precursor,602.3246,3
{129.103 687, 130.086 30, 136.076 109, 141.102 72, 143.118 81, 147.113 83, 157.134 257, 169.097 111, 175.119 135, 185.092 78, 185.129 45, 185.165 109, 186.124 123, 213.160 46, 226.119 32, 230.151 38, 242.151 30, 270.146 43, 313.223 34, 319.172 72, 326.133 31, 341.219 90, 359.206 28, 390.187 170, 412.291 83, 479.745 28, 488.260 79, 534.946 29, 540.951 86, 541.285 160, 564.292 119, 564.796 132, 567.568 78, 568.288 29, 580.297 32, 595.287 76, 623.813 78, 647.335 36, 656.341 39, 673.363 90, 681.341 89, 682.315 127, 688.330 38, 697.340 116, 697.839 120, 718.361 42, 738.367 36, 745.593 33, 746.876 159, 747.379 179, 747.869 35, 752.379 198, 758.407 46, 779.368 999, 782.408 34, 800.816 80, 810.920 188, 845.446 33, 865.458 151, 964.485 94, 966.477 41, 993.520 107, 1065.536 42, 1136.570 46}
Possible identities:
1) AIKVEQATK[+57.0215]PSFESGR, highly likely
Modifications: carbamidomethylation on K9
Formula: C78H129N23O26
Calculated mass: 1803.9479 Da
Share of listed intensity explained: 51%
Backbone bonds with an ion: 11 of 15
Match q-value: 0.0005
Source protein: RNA-binding motif protein, X chromosome (RBMX, P38159)
Residues: 78-93
Protein's organism: Homo sapiens
Peak assignments: 157.134 (a2), 175.119 (y1), 185.092 (int(PS)), 185.129 (b2), 313.223 (b3), 319.172 (y3), 390.187 (y7^2), 412.291 (b4), 540.951 (y14^3), 541.285 (y14^3 iso1), 595.287 (y5), 623.813 (y11-18^2), 682.315 (y6), 688.330 (y12-18^2), 697.340 (y12^2), 697.839 (y12^2 iso1), 738.367 (y13-17^2), 746.876 (y13^2), 747.379 (y13^2 iso1), 779.368 (y7), 810.920 (y14^2), 964.485 (y8), 1065.536 (y9), 1136.570 (y10)

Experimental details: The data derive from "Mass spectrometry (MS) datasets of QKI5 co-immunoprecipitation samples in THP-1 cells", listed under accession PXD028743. Organism of origin: Homo sapiens. Sample conditions: strain: THP-1; material: nuclear lysate; treatment: anti-QKI5 immunoprecipitation. Peptides were generated by digestion with trypsin. Acquisition: HCD on Q Exactive.